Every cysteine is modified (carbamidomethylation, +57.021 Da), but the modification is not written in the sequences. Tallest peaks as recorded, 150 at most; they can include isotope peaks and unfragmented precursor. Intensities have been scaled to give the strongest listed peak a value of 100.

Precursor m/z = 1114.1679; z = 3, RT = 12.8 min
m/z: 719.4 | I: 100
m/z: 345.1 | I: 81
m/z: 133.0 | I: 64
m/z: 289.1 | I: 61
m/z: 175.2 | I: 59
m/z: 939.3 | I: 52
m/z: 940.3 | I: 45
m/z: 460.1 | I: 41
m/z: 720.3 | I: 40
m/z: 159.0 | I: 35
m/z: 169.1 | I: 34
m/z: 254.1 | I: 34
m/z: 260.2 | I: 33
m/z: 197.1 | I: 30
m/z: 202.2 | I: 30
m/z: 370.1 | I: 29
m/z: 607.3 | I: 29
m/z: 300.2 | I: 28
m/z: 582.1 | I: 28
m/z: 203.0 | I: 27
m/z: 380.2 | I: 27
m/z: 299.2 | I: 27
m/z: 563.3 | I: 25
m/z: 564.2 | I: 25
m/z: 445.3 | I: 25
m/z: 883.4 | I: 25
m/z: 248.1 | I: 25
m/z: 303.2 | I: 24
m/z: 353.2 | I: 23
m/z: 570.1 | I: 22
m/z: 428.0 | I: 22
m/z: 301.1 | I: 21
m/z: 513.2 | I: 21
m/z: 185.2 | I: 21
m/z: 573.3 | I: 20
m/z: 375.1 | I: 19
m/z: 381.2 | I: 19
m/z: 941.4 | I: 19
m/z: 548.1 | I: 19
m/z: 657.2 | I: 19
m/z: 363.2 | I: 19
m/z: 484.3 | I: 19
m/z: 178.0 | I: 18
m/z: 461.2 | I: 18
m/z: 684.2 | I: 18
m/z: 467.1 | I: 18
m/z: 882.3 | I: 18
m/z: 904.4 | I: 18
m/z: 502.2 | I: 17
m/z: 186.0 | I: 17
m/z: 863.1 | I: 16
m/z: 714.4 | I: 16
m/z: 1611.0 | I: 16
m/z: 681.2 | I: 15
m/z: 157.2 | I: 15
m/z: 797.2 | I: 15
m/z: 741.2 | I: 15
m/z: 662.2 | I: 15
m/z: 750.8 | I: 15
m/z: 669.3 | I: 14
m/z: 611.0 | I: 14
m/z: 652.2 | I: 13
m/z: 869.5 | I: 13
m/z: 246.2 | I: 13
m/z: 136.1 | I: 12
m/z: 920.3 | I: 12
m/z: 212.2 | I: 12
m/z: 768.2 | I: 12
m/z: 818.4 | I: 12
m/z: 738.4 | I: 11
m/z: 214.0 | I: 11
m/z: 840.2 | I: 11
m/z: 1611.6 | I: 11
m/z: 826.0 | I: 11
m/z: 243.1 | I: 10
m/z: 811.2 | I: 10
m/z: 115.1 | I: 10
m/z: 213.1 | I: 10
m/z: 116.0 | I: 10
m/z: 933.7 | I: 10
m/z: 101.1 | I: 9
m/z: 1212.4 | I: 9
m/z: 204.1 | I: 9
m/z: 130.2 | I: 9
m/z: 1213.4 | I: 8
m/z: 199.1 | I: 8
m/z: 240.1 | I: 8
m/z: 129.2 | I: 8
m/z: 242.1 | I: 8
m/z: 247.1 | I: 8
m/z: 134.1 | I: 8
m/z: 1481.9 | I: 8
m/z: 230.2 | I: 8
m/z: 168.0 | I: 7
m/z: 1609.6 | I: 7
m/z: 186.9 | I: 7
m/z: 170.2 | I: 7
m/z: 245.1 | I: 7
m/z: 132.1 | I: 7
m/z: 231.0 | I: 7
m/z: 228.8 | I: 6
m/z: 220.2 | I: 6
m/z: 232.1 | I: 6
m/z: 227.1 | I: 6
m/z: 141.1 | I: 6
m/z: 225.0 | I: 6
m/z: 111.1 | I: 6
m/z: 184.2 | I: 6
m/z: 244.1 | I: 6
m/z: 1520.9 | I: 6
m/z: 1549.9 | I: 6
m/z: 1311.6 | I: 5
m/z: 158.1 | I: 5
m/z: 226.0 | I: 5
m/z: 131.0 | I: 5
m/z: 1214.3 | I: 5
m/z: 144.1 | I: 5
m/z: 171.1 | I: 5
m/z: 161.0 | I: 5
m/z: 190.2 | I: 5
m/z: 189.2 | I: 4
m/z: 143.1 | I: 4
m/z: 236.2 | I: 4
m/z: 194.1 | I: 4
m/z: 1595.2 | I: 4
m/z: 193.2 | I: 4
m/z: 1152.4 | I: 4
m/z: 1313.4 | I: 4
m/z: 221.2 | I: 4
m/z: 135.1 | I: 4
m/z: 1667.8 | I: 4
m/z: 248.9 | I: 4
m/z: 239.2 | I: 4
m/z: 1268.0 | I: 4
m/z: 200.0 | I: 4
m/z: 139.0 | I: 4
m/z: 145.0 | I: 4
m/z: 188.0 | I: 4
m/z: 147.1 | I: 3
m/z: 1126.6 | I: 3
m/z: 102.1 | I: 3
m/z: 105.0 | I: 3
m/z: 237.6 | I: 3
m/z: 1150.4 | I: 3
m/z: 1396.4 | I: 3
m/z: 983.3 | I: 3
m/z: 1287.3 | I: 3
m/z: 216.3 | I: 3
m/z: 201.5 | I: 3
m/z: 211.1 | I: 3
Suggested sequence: DSCQGDSGGPVVCNGQLQGIVSWGYGCAQKR, probable
PTMs: only the fixed ones
Molecular formula: C137H214N44O48S3
Error: -0.0 ppm
Matched intensity: 25%
Annotated peaks: 175.2 is y1, 303.2 is y2, 216.3 is y3^2+, 502.2 is y4, 662.2 is y5, 719.4 is y6, 882.3 is y7, 939.3 is y8, 563.3 is y9^2+, 1212.4 is y10, 1481.9 is y13, 363.2 is b3, 548.1 is b5, 157.2 is y1-18, 484.3 is y4-18, 345.1 is b3-18, 136.1 is immonium Y, 159.0 is immonium W, 720.3 is y6 isotope

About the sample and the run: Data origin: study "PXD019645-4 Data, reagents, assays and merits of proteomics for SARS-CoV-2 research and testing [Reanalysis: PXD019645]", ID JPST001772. Peptides were produced with trypsin as the protease. Spectra from Orbitrap Fusion Lumos. Fragment tolerance: 0.5 m/z.